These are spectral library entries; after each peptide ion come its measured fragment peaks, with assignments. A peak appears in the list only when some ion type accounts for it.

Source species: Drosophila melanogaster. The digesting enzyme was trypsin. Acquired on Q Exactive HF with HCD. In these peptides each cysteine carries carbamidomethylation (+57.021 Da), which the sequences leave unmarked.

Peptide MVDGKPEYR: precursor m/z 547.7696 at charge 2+
(84.045,107) E-H2O immonium;
(84.081,183) K-NH3 immonium;
(102.055,137) E immonium;
(104.053,419) M immonium;
(175.119,175) y1;
(203.121,999) a2;
(231.116,201) b2;
(301.151,45) internal DGK;
(338.182,426) y2;
(346.144,82) b3;
(432.716,140) y7 2+;
(482.251,118) y8 2+;
(564.277,930) y4;
(692.376,38) y5;
(749.396,316) y6;
(864.421,625) y7;
(963.484,126) y8
Estimated confidence: 99%

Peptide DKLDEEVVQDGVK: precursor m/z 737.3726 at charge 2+
(129.102,999) y1-H2O;
(130.087,173) y1-NH3;
(147.113,275) y1;
(201.124,35) internal LD-CO;
(226.118,697) b2-H2O;
(227.101,36) b2-NH3;
(229.119,64) internal LD;
(244.129,530) b2;
(301.112,119) internal QDG;
(303.202,448) y3;
(329.219,79) a3;
(339.202,338) b3-H2O;
(357.214,342) b3;
(374.119,84) internal DEE;
(400.182,82) internal VQDG;
(418.230,213) y4;
(472.242,215) b4;
(473.187,68) internal DEEV;
(528.279,41) y5-H2O;
(529.263,97) y5-NH3;
(546.287,290) y5;
(586.272,72) b10 2+;
(601.283,71) b5;
(645.355,415) y6;
(679.863,183) y12 2+;
(728.372,82) prec-H2O 2+;
(728.872,122) prec-H2O 2+ isotope;
(744.425,269) y7;
(829.390,169) b7;
(873.469,275) y8;
(984.498,92) y9-H2O;
(1002.507,444) y9;
(1056.519,41) b9;
(1100.506,36) y10-NH3;
(1117.538,901) y10;
(1171.550,71) b10;
(1228.567,35) b11;
(1230.621,692) y11
Estimated confidence: 99%

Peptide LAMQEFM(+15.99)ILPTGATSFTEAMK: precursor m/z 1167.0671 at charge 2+
(185.129,34) b2;
(258.109,45) internal QE;
(260.106,77) internal MQ;
(295.110,41) internal FM(+15.99);
(327.166,17) internal PTGA;
(349.191,33) y3;
(389.149,48) internal MQE;
(405.177,38) internal QEF;
(406.140,59) internal EFM(+15.99)-H2O;
(408.195,34) internal FM(+15.99)I;
(424.152,19) internal EFM(+15.99);
(428.214,18) internal PTGAT;
(444.230,18) b4;
(460.187,19) internal AMQE;
(478.233,40) y4;
(572.269,17) y11 2+;
(573.272,41) b5;
(579.278,68) y5;
(720.333,37) b6;
(726.351,40) y6;
(803.372,42) b7-CH4SO;
(813.379,65) y7;
(867.373,85) b7;
(914.430,65) y8;
(916.458,37) b8-CH4SO;
(963.443,68) b8-NH3;
(980.458,80) b8;
(985.479,19) y9;
(1029.539,41) b9-CH4SO;
(1042.492,91) y10;
(1076.516,40) b9-NH3;
(1143.536,44) y11;
(1222.582,72) y12-H2O;
(1240.588,999) y12;
(1336.659,19) y13-NH3;
(1353.677,277) y13;
(1466.760,83) y14;
(1549.786,59) y15-CH4SO;
(1613.789,49) y15;
(1760.849,41) y16;
(1825.894,19) y17-CH4SO
Estimated confidence: 99%

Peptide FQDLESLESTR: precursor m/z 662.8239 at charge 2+
(120.081,999) F immonium;
(173.128,57) internal SL-CO;
(175.119,140) y1;
(201.123,53) internal SL;
(244.093,53) internal QD;
(259.108,135) b2-NH3;
(276.134,207) b2;
(363.196,133) y3;
(374.132,33) b3-NH3;
(391.160,187) b3;
(492.241,61) y4;
(580.285,33) y10-H2O 2+;
(692.355,300) y6;
(803.385,37) y7-H2O;
(821.400,265) y7;
(934.484,161) y8;
(1032.494,41) y9-NH3;
(1049.514,674) y9
Estimated confidence: 99%

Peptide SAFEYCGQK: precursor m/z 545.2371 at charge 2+
(84.045,58) E-H2O immonium;
(84.081,131) K-NH3 immonium;
(101.071,36) Q immonium;
(102.055,70) E immonium;
(120.081,999) F immonium;
(129.103,215) y1-H2O;
(130.086,118) y1-NH3;
(131.082,618) a2;
(136.076,92) Y immonium;
(141.066,33) b2-H2O;
(147.113,199) y1;
(159.077,236) b2;
(186.089,56) internal GQ;
(249.124,229) internal FE-CO;
(258.144,28) y2-NH3;
(277.118,155) internal FE;
(306.144,24) b3;
(332.192,115) y3;
(346.117,22) internal CGQ;
(475.196,26) y4-NH3;
(492.224,164) y4;
(509.185,22) internal YCGQ;
(655.287,417) y5;
(766.317,79) y6-H2O;
(784.331,256) y6;
(931.396,197) y7
Estimated confidence: 99%